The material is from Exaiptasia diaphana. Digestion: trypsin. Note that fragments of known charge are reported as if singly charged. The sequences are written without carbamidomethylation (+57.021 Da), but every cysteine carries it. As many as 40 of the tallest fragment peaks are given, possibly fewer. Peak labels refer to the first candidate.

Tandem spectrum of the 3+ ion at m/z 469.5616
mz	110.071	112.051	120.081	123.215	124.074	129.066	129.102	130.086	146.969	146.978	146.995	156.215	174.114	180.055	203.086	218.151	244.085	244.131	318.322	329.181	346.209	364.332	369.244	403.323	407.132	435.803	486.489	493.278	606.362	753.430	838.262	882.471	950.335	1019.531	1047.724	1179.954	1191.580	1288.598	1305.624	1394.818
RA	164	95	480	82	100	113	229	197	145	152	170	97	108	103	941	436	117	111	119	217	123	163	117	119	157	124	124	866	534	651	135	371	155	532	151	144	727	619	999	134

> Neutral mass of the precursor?
From (m/z − 1.00728) × 3 we get 1405.663 Da.

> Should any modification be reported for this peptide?
None.

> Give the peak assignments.
218.15 -> y2 +AK, 346.21 -> y3 +Q, 493.28 -> y4 +F, 606.36 -> y5 +L, 753.43 -> y6 +F, 882.47 -> y7 +E, 1019.53 -> y8 +H, 1191.58 -> y10 +DG, 1305.62 -> y11 +N, 129.10 -> y1-H2O, 130.09 -> y1-NH3, 329.18 -> y3-NH3, 1288.60 -> y11-NH3, 110.07 -> Imm-H, 120.08 -> Imm-F

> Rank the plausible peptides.
TNDGHEFLFQAK
Match confidence: high

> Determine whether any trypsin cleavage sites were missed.
Zero missed sites.

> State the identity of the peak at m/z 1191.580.
Peak m/z 1191.580 -> y10: the last 10 residues (DGHEFLFQAK), charge 1+.

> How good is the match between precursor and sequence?
The deviation from the calculated m/z of 469.5615 is +0.2 ppm.

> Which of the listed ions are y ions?
y2, y3, y4, y5, y6, y7, y8, y10 and y11.